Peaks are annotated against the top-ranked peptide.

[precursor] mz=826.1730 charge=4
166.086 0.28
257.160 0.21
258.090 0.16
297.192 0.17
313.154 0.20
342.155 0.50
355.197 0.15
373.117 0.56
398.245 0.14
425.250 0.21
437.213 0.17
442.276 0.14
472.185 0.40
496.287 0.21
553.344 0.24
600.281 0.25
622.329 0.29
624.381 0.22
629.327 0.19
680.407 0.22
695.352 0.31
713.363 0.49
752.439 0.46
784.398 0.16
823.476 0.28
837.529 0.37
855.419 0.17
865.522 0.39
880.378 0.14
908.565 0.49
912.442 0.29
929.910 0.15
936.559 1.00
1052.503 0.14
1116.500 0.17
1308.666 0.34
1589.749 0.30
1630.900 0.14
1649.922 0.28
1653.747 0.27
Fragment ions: y1 (166.086); y2 (313.154); y5 (629.327); y7 (855.419); y8 (912.442); y10 (1116.500); y15 (1653.747); b3 (257.160); b5 (425.250); b6 (553.344); b7 (624.381); b9 (752.439); b10 (865.522); b11 (936.559); b14 (1308.666); y10-64 (1052.503); y15-64 (1589.749); b17-18 (1630.900); a10 (837.529); a11 (908.565); PC(cam) internal (258.090); PAK internal (297.192); PEK internal (355.197); PC(cam)D internal (373.117); PPQN internal (437.213); PC(cam)DV internal (472.185); PAKAGA internal (496.287); PC(cam)DVK internal (600.281); PC(cam)DVKL internal (713.363)
Suggested sequence: KGAPAKAGAIAPC(cam)DVKLPPQNTGM(ox)GPEKTSFF (prob. 90%)
Modified residues: carbamidomethylation on C13 and oxidation on M24
Molecular formula: C146H233N39O44S2
Theoretical neutral mass: 3300.6635 Da
Mass error: -0.2 ppm
Explained intensity: 77%
Peptide ends: one end was not made by the enzyme
Residues the ladder does not order: K1-A3, P4-A5, G8-A9, P12-D14, V15-L17, P18-T22, G23-M24, P26-E27, K28-S30

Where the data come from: The sample was prepared from Caenorhabditis elegans. Recorded for this sample: strain: syp-4::ha(ie29); gfp::cosa-1(meIs8); genotype: HA-tagged SYP-4, GFP-tagged COSA-1; material: meiotic nuclei from germline; time: young adult (48 hours after L1); medium: peptone-enriched nematode growth medium with E. coli OP50; treatment: bait: anti-HA antibody (SYP-4::HA); extract: anti-HA immunoprecipitation, in-gel digestion. For digestion, chymotrypsin was used.